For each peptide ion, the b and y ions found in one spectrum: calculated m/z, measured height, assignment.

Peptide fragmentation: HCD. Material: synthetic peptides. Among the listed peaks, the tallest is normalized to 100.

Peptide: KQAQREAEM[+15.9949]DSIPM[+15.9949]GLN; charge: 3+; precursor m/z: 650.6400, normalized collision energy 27
133.0608 : 17 (y1) | 246.1448 : 3 (y2)
303.1663 : 2 (y3) | 547.2545 : 21 (y5)
602.2748 : 7 (b10^2) | 645.7908 : 26 (b11^2)
702.3328 : 100 (b12^2) | 750.8592 : 6 (b13^2)
824.3769 : 11 (b14^2) | 852.8876 : 45 (b15^2)
909.4297 : 5 (b16^2) | 1403.6583 : 4 (b12)

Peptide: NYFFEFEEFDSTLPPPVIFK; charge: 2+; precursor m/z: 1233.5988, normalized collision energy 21
147.1128 : 2 (y1) | 278.1135 : 4 (b2)
294.1812 : 7 (y2) | 407.2653 : 13 (y3)
425.1819 : 11 (b3) | 506.3337 : 1 (y4)
572.2504 : 4 (b4) | 603.3865 : 3 (y5)
700.4392 : 10 (y6) | 701.2930 : 6 (b5)
797.4920 : 100 (y7) | 848.3614 : 4 (b6)
910.5760 : 9 (y8) | 977.4039 : 4 (b7)
1011.6237 : 4 (y9) | 1021.5115 : 1 (y17^2)
1095.0457 : 1 (y18^2) | 1098.6558 : 6 (y10)
1106.4465 : 5 (b8) | 1213.6827 : 8 (y11)
1253.5150 : 4 (b9) | 1360.7511 : 8 (y12)
1368.5419 : 4 (b10) | 1455.5740 : 2 (b11)
1489.7937 : 7 (y13) | 1556.6216 : 2 (b12)
1618.8363 : 6 (y14) | 1669.7057 : 6 (b13)
1765.9047 : 5 (y15) | 1863.8112 : 1 (b15)
1894.9473 : 3 (y16)

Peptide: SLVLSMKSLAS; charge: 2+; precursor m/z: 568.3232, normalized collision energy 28
106.0499 : 16 (y1) | 177.0870 : 18 (y2)
201.1234 : 100 (b2) | 300.1918 : 79 (b3)
377.2031 : 1 (y4) | 413.2758 : 9 (b4)
418.7310 : 1 (y8^2) | 423.7413 : 1 (b8^2)
468.2652 : 5 (y9^2) | 500.3079 : 5 (b5)
505.2980 : 10 (y5) | 515.8019 : 3 (b10^2)
631.3484 : 1 (b6) | 636.3385 : 16 (y6)
723.3705 : 69 (y7) | 759.4433 : 5 (b7)
836.4546 : 65 (y8) | 846.4753 : 9 (b8)
935.5230 : 30 (y9) | 959.5594 : 10 (b9)
1030.5966 : 6 (b10)

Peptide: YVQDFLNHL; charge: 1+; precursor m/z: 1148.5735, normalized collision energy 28
269.1608 : 42 (y2) | 383.2037 : 71 (y3)
391.1976 : 10 (b3) | 496.2878 : 33 (y4)
506.2245 : 22 (b4) | 643.3562 : 46 (y5)
653.2930 : 28 (b5) | 758.3832 : 30 (y6)
766.3770 : 26 (b6) | 880.4199 : 26 (b7)
886.4418 : 25 (y7) | 985.5101 : 5 (y8)
1017.4789 : 100 (b8)

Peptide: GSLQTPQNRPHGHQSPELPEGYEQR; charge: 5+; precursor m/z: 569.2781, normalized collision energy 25
145.0608 : 3 (b2) | 175.1190 : 3 (y1)
216.6137 : 1 (y3^2) | 258.1448 : 2 (b3)
298.1454 : 8 (y4^2) | 303.1775 : 16 (y2)
326.6561 : 6 (y5^2) | 386.2034 : 3 (b4)
432.2201 : 32 (y3) | 439.7038 : 100 (y7^2)
487.2511 : 4 (b5) | 496.2458 : 4 (y8^2)
542.6012 : 3 (b15^3) | 560.7671 : 1 (y9^2)
574.9521 : 1 (b16^3) | 595.2834 : 12 (y4)
609.2935 : 5 (y10^2) | 617.9664 : 47 (b17^3)
637.3234 : 1 (b12^2) | 652.3049 : 52 (y5)
655.6610 : 33 (b18^3) | 688.0120 : 1 (b19^3)
705.8529 : 2 (b13^2) | 731.0261 : 2 (b20^3)
750.0333 : 2 (b21^3) | 769.8822 : 2 (b14^2)
781.3475 : 17 (y6) | 786.0441 : 1 (y20^3)
804.3878 : 3 (b22^3) | 813.3982 : 8 (b15^2)
862.4128 : 1 (y22^3) | 878.4003 : 19 (y7)
926.4459 : 20 (b17^2) | 982.9879 : 10 (b18^2)
991.4843 : 1 (y8)

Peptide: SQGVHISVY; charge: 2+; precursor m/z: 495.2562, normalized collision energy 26
182.0812 : 100 (y1) | 216.0979 : 37 (b2)
255.1270 : 1 (b5^2) | 273.1194 : 4 (b3)
281.1496 : 13 (y2) | 311.6690 : 1 (b6^2)
355.1850 : 10 (b7^2) | 368.1816 : 2 (y3)
372.1878 : 1 (b4) | 404.7192 : 4 (b8^2)
451.7402 : 3 (y8^2) | 481.2657 : 2 (y4)
509.2467 : 8 (b5) | 618.3246 : 6 (y5)
622.3307 : 13 (b6) | 709.3628 : 26 (b7)
717.3930 : 2 (y6) | 774.4145 : 43 (y7)
808.4312 : 39 (b8) | 902.4730 : 1 (y8)

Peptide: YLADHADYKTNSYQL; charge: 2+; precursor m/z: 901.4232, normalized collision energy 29
132.1019 : 6 (y1) | 260.1605 : 80 (y2)
277.1547 : 86 (b2) | 348.1918 : 17 (b3)
423.2238 : 24 (y3) | 463.2187 : 24 (b4)
539.2536 : 3 (b9^2) | 589.7775 : 5 (b10^2)
600.2776 : 79 (b5) | 624.2988 : 10 (y5)
646.7990 : 16 (b11^2) | 670.3175 : 52 (y11^2)
671.3148 : 67 (b6) | 690.3149 : 26 (b12^2)
725.3464 : 16 (y6) | 727.8309 : 26 (y12^2)
763.3495 : 86 (y13^2) | 771.8466 : 46 (b13^2)
786.3417 : 100 (b7) | 819.8915 : 19 (y14^2)
835.8759 : 86 (b14^2) | 853.4414 : 31 (y7)
949.4050 : 84 (b8) | 1016.5048 : 38 (y8)
1077.5000 : 45 (b9) | 1131.5317 : 45 (y9)
1178.5476 : 15 (b10) | 1202.5688 : 55 (y10)
1292.5906 : 27 (b11) | 1339.6277 : 31 (y11)
1379.6227 : 26 (b12) | 1454.6547 : 13 (y12)
1525.6918 : 29 (y13) | 1542.6859 : 37 (b13)

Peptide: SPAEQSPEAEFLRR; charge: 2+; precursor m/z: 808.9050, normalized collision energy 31
175.1190 : 94 (y1) | 185.0921 : 34 (b2)
256.1292 : 37 (b3) | 331.2201 : 6 (y2)
385.1718 : 47 (b4) | 444.3041 : 4 (y3)
509.2774 : 19 (y8^2) | 513.2303 : 39 (b5)
552.7935 : 23 (y9^2) | 591.3726 : 33 (y4)
600.2624 : 36 (b6) | 616.8228 : 100 (y10^2)
681.3441 : 31 (y11^2) | 716.8626 : 72 (y12^2)
720.4152 : 5 (y5) | 721.8492 : 8 (b13^2)
765.3890 : 44 (y13^2) | 791.4523 : 45 (y6)
826.3577 : 19 (b8) | 897.3948 : 5 (b9)
1017.5476 : 42 (y8) | 1026.4375 : 12 (b10)
1104.5796 : 23 (y9) | 1232.6382 : 13 (y10)
1361.6808 : 6 (y11) | 1432.7179 : 4 (y12)
1442.6910 : 38 (b13)